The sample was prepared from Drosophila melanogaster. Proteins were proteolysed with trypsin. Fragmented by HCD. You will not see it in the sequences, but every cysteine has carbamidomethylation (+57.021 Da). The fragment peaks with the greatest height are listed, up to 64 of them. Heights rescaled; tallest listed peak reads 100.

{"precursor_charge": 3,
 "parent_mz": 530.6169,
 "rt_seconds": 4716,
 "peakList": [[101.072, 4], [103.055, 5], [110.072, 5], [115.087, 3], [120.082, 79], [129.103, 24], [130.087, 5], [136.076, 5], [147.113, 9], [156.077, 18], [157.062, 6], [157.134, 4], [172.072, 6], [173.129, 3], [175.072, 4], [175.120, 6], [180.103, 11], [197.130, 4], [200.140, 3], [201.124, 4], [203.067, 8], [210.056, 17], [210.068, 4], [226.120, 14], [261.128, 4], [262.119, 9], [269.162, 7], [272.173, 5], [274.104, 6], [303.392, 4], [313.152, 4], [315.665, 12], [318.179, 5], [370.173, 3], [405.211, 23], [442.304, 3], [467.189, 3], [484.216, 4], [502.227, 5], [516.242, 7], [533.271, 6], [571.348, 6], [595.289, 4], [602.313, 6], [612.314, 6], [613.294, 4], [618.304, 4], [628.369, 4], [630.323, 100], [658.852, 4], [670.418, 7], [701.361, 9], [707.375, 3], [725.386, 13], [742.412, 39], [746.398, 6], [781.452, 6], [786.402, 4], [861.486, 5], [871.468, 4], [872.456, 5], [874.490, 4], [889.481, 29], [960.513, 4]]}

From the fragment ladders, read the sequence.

The precursor m/z of 530.6169 at charge 3+ translates to a neutral mass of 1588.829 Da.

With water plus a proton (19.018) as the starting point, the y ladder from the C-terminus reads:
y1 147.113: +128.095 = K
y3 318.179: +171.066 = a gap that could be G + N
y4 405.211: +87.032 = S
y5 533.271: +128.060 = Q
y6 630.323: +97.052 = P
y7 701.361: +71.038 = A
Remainder from the last y ion to MH+: 888.48 = a stretch of undetermined residues

b ions in order from the N-terminus, measured from a proton (1.007):
b 442.304: +441.297 = a stretch of undetermined residues
b 571.348: +129.044 = E
b 628.369: +57.021 = G
b 742.412: +114.043 = N
b 889.481: +147.069 = F
b 960.513: +71.032 = A

Result: {441.297}EGNFAPQS{171.066}K, incomplete where a mass is shown.

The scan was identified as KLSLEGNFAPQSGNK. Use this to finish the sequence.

441.297 Da is KLSL, whose residues add up to 441.295.
171.066 Da is GN, whose residues add up to 171.064.
Whole peptide: calculated 1588.821 Da, measured 1588.829.

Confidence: near certain
Peak identities:
101.072  Imm-Q
120.082  Imm-F
129.103  y1-H2O
130.087  y1-NH3
147.113  y1
172.072  internal GN
173.129  internal LS-CO
201.124  internal LS
226.120  internal PQ
262.119  internal NF
313.152  internal PQS
315.665  y6++
318.179  y3
370.173  internal PQSG
405.211  y4
442.304  b4
484.216  internal PQSGN
516.242  y5-NH3
533.271  y5
571.348  b5
612.314  y6-H2O
613.294  y6-NH3
628.369  b6
630.323  y6
701.361  y7
725.386  b7-NH3
742.412  b7
861.486  a8
871.468  b8-H2O
872.456  b8-NH3
889.481  b8
960.513  b9